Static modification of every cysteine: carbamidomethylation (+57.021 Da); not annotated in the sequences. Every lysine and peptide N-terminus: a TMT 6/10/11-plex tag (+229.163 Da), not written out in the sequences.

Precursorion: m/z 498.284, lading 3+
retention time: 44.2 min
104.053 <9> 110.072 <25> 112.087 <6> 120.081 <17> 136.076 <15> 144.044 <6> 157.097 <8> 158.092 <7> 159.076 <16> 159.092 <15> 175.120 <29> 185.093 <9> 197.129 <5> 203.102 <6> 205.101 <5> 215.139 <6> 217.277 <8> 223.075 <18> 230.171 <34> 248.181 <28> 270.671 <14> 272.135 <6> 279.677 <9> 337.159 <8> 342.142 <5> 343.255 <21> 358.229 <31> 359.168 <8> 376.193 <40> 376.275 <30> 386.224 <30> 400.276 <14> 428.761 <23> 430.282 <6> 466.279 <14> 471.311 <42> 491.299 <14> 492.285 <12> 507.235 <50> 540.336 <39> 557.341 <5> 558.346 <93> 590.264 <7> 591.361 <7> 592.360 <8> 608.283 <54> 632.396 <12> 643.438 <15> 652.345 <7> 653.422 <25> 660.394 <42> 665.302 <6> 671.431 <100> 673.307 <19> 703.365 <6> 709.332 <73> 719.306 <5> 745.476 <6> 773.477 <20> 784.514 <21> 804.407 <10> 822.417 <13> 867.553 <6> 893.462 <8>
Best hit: QLSLLTTMSNR (99%)
PTMs: only the fixed ones
Calculated monoisotopic mass: 1491.8282 Da
Backbone bonds with an ion: 9 of 10
Protein match: Vitamin D-binding protein (Gc, A0A8I5ZW66)
Position in protein: 202-212
Residues the ladder does not order: S9-N10
Labelled peaks:
104.053 <9>[immonium M] 110.072 <25>[?] 112.087 <6>[immonium R-17] 120.081 <17>[?] 136.076 <15>[?] 144.044 <6>[?] 157.097 <8>[?] 158.092 <7>[y1-17] 159.076 <16>[?] 159.092 <15>[?] 175.120 <29>[y1] 185.093 <9>[internal-TT-18] 197.129 <5>[internal-LT-18] 203.102 <6>[internal-TT] 205.101 <5>[?] 215.139 <6>[internal-LT] 217.277 <8>[?] 223.075 <18>[?] 230.171 <34>[whole tag] 248.181 <28>[?] 270.671 <14>[?] 272.135 <6>[y2-17] 279.677 <9>[?] 337.159 <8>[?] 342.142 <5>[?] 343.255 <21>[?] 358.229 <31>[b1] 359.168 <8>[y3-17] 376.193 <40>[y3] 376.275 <30>[?] 386.224 <30>[?] 400.276 <14>[?] 428.761 <23>[?] 430.282 <6>[?] 466.279 <14>[?] 471.311 <42>[b2] 491.299 <14>[?] 492.285 <12>[parent-18^3] 507.235 <50>[y4] 540.336 <39>[b3-18] 557.341 <5>[?] 558.346 <93>[b3] 590.264 <7>[?] 591.361 <7>[?] 592.360 <8>[?] 608.283 <54>[y5] 632.396 <12>[?] 643.438 <15>[a4] 652.345 <7>[?] 653.422 <25>[b4-18] 660.394 <42>[?] 665.302 <6>[?] 671.431 <100>[b4] 673.307 <19>[?] 703.365 <6>[?] 709.332 <73>[y6] 719.306 <5>[?] 745.476 <6>[?] 773.477 <20>[?] 784.514 <21>[b5] 804.407 <10>[y7-18] 822.417 <13>[y7] 867.553 <6>[b6-18] 893.462 <8>[?]

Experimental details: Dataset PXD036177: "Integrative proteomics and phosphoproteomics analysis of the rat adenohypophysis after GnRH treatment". The sample was sourced from Rattus norvegicus. The sample: material: adenohypophysis; multiplexed conditions: negative control and GnRH (gonadorelin) treated. Digestion protease: trypsin. Mass spectrometer: Q Exactive HF. Fragmentation method: HCD.